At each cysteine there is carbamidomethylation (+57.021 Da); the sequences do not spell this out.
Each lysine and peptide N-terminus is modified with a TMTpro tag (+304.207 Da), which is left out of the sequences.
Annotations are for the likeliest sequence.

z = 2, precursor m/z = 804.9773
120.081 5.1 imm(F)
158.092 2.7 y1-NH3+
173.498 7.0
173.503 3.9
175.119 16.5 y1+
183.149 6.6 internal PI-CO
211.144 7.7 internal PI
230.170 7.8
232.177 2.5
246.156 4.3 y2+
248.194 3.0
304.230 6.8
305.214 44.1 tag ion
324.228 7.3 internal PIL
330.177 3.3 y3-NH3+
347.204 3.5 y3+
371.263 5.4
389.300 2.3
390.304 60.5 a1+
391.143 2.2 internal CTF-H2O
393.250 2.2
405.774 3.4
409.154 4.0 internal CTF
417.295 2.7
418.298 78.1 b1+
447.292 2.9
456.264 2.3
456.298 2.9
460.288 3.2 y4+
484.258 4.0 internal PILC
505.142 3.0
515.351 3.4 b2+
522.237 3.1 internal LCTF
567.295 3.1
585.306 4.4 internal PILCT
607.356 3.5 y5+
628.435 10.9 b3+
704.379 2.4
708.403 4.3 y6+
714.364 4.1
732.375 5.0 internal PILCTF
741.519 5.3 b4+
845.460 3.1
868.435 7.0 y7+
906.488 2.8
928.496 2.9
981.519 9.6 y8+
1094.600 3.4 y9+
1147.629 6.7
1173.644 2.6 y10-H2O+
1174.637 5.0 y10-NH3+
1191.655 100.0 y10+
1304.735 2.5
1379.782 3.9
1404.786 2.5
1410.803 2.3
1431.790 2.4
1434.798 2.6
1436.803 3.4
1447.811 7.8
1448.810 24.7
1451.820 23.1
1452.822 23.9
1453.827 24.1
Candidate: IPILCTFLTAR
Certainty: confident
Next best: none close
Mods: only the fixed ones
Formula: C68[13C]7H126N16[15N]2O18S
Theoretical neutral mass: 1607.9394 Da
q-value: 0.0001
Residues the ladder does not order: none

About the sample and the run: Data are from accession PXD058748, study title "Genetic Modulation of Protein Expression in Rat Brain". Biological source: Rattus norvegicus. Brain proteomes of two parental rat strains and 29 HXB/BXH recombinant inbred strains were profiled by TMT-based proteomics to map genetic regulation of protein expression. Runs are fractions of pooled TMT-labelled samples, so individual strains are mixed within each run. Sample conditions: material: whole brain. Protease used: trypsin. Which instrument and fragmentation? Orbitrap Fusion and HCD.